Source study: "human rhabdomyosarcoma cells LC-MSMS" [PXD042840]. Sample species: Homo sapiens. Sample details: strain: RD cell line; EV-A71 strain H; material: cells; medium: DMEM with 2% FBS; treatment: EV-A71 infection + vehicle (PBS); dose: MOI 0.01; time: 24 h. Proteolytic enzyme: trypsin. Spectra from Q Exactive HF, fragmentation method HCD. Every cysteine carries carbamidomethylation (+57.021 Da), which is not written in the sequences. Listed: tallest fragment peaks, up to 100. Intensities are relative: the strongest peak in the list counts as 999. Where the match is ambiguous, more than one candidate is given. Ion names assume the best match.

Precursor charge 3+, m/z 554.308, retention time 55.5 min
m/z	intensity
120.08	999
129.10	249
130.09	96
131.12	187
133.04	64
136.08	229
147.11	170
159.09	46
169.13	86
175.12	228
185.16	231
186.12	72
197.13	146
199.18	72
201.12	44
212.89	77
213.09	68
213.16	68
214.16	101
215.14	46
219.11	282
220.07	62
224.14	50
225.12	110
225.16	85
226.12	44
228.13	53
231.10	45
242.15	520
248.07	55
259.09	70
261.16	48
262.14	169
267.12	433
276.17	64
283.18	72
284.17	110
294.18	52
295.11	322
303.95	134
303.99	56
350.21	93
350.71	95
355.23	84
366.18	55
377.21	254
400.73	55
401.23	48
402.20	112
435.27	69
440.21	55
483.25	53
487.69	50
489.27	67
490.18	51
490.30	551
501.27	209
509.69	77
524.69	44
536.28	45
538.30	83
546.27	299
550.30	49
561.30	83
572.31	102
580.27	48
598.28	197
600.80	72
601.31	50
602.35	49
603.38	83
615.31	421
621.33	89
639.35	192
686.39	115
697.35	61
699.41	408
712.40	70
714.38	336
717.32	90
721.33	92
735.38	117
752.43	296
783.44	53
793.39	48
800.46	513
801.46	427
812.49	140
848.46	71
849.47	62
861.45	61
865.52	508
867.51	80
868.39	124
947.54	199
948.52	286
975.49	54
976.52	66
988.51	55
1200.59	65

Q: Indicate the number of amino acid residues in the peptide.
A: It has 15 residues.

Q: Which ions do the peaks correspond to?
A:
ion	m/z
y1	175.12
y2	276.17
y3	377.21
y4	490.30
y5	603.38
y7	800.46
y7++	400.73
y8	947.54
b2	186.12
b4	402.20
b5	501.27
b6	615.31
b7	714.38
b8	861.45
b9	975.49
y7-NH3	783.44
y10-NH3++	572.31
b5-H2O	483.25
b6-NH3	598.28
b7-NH3	697.35
b14-NH3++	735.38
F immonium	120.08

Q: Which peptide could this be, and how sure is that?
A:
#1 KGTDVNVFNT(-h2o)ILTTR 0.90

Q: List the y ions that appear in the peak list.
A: y1, y2, y3, y4, y5, y7 and y8.

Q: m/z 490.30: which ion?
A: m/z 490.30 is assigned as y4, that is, the last 4 residues (LTTR), charge 1+.